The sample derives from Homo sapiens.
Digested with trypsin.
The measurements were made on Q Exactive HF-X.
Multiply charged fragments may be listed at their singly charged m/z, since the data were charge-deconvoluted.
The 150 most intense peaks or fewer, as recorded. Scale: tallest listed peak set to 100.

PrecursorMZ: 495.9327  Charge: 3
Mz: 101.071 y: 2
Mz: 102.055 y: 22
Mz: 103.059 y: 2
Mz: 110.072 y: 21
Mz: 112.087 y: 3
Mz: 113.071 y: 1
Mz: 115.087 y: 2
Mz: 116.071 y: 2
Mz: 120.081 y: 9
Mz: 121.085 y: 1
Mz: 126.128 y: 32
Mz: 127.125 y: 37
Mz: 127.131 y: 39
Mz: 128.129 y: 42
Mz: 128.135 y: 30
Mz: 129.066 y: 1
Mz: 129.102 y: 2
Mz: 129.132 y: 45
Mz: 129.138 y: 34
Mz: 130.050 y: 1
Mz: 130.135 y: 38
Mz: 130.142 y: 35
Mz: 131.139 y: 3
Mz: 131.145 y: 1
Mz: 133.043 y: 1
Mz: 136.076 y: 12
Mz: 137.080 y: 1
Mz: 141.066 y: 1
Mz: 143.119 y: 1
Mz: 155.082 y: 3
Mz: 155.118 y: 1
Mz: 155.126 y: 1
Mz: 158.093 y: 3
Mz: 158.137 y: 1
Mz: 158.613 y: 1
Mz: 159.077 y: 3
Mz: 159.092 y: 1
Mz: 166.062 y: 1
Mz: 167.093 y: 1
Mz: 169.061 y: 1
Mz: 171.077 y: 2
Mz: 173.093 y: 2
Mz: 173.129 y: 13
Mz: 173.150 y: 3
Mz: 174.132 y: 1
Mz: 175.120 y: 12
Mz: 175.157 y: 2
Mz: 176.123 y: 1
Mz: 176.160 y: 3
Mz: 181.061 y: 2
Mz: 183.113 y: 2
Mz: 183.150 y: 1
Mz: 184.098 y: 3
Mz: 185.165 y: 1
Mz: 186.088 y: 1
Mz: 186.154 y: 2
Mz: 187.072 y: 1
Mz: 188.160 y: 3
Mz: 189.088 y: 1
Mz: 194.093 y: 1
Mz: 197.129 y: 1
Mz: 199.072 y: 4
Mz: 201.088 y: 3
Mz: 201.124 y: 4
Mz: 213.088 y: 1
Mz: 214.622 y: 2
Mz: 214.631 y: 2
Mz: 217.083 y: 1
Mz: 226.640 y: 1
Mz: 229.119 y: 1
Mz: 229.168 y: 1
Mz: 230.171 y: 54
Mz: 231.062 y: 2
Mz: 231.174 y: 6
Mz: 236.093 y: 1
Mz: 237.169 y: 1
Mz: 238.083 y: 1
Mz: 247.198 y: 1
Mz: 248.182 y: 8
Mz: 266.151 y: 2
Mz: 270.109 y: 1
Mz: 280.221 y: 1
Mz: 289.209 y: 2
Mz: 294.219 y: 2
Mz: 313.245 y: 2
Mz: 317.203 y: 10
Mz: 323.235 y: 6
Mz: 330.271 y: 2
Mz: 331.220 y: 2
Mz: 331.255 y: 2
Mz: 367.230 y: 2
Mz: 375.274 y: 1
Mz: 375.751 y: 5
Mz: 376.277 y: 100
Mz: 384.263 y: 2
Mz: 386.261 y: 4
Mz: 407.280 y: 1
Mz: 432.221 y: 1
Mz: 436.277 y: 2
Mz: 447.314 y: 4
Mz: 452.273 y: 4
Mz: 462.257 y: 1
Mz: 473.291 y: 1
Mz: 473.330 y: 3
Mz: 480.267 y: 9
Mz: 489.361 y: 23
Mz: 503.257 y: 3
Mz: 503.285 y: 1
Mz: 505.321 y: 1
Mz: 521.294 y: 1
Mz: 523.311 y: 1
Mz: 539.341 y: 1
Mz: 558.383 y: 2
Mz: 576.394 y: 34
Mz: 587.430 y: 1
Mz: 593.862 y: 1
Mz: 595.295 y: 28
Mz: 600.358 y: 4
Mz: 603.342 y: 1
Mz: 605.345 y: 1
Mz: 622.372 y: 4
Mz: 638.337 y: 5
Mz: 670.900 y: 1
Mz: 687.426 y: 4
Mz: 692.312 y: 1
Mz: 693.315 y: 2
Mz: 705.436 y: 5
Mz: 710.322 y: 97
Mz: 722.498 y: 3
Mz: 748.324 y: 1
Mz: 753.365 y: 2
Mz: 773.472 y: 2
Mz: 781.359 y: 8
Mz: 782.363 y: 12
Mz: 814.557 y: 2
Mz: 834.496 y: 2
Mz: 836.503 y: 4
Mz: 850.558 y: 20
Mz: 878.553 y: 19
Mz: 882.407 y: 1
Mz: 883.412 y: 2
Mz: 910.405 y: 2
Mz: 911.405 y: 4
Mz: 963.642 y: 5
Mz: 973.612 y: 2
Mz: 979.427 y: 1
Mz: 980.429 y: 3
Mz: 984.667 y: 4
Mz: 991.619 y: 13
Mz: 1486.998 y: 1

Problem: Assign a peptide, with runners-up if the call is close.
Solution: [TMT6plex]-SYDDAESLK[TMT6plex], 99%

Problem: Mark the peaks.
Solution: Imm-E at 102.055, Imm-E M+1 at 103.059, reporter ion at 126.128, reporter ion at 127.125, reporter ion at 127.131, reporter ion at 128.129, reporter ion at 128.135, reporter ion at 129.132, reporter ion at 129.138, reporter ion at 130.135, reporter ion at 130.142, reporter ion at 131.139, reporter ion at 131.145, Imm-Y at 136.076, Imm-Y M+1 at 137.080, internal-DA-28 at 159.077, internal-AE-28 at 173.093, internal-SL-28 at 173.129, internal-SL-28 M+1 at 174.132, internal-SL-18 at 183.113, internal-DA at 187.072, internal-ES-28 at 189.088, internal-ES-18 at 199.072, internal-AE at 201.088, internal-SL at 201.124, internal-ES at 217.083, whole tag at 230.171, internal-DD at 231.062, whole tag M+1 at 231.174, a(1) at 289.209, b(1) at 317.203, y(1) at 376.277, a(2) at 452.273, b(2)-18 at 462.257, b(2) at 480.267, y(2) at 489.361, y(3)-18 at 558.383, y(3) at 576.394, b(3) at 595.295, y(4)-18 at 687.426, b(4)-18 at 692.312, y(4) at 705.436, b(4) at 710.322, a(5) at 753.365, b(5) at 781.359, a(6) at 882.407, b(6) at 910.405, b(7)-18 at 979.427

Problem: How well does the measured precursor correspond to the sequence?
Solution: Theoretical m/z = 495.9328, thus error = -0.1 ppm.

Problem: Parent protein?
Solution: DNA topoisomerase 2-beta (TOP2B, Q02880), residues 542 to 550.